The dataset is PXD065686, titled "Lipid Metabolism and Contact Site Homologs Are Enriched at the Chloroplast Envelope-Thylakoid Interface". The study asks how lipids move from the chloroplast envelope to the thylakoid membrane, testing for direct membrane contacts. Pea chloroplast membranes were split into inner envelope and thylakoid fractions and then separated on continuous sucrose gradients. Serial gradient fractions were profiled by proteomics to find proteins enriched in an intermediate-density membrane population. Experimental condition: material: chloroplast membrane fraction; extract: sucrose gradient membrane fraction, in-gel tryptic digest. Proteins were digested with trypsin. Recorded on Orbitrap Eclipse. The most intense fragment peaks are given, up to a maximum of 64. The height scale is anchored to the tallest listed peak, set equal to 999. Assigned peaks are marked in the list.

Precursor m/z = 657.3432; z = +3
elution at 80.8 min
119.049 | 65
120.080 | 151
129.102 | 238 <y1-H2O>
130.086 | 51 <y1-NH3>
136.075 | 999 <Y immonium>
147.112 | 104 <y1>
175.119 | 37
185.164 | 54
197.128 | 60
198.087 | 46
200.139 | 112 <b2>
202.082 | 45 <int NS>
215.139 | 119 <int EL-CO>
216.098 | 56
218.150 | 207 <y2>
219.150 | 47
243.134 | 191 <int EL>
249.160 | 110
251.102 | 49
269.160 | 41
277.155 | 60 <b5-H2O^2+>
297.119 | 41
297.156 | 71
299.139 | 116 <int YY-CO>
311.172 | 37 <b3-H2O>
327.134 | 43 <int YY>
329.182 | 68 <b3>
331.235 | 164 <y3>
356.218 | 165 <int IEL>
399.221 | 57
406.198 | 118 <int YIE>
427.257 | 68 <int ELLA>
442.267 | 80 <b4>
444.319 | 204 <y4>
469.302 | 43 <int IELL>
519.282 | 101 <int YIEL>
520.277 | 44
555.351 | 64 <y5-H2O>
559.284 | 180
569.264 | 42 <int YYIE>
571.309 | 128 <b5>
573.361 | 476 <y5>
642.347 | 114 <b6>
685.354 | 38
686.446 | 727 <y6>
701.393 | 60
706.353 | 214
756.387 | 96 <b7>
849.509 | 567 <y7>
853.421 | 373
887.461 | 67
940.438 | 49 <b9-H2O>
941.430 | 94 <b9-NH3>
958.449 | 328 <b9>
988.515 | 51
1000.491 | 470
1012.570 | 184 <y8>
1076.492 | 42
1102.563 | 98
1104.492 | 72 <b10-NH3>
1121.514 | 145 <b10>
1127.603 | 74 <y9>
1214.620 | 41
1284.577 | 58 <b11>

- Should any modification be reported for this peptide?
  Nope.

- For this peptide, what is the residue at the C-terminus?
  Lysine (K)

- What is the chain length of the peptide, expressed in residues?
  Residue count: 17.

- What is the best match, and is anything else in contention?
  AKELEANSDYYIELLAK (secure, 99%)
Further peaks fit a co-eluting peptide: GASVFFFPEGTR [z=2] - 175.12 = y1, 216.10 = b3, 559.28 = y5, 706.35 = y6, 853.42 = b8, 1000.49 = y8